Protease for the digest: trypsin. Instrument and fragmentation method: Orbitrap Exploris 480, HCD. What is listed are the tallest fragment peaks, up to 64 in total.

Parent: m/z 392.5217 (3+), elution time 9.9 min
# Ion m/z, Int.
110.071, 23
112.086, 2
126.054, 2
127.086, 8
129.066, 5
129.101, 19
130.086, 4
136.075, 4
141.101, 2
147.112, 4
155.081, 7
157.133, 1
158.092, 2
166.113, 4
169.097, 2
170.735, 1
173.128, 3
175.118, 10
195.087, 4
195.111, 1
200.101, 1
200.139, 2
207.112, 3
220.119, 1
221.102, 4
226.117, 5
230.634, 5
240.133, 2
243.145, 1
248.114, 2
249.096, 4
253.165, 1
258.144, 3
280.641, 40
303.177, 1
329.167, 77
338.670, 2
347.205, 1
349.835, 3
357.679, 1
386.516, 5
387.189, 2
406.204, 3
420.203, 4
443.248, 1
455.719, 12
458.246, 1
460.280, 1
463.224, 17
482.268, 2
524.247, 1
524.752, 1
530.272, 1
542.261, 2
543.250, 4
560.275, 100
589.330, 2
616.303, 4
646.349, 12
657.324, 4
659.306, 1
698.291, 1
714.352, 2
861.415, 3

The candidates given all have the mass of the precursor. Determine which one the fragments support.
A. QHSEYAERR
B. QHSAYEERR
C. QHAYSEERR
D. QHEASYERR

C. Totals of matched b and y ions: 5 for A, 5 for B, 7 for C and 5 for D.

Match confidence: high
Peak labels: 110.071 (imm(H)), 112.086 (imm(R-NH3)), 136.075 (imm(Y)), 158.092 (y1-NH3), 166.113 (y2(2+)), 175.118 (y1), 230.634 (y3(2+)), 248.114 (b2-H2O), 249.096 (b2-NH3), 338.670 (y5(2+)), 349.835 (y8(3+)), 386.516 (p-H2O(3+)), 420.203 (y6(2+)), 455.719 (y7(2+)), 524.247 (y8(2+)), 524.752 (y8(2+)+i), 659.306 (y5-NH3), 698.291 (b6-H2O)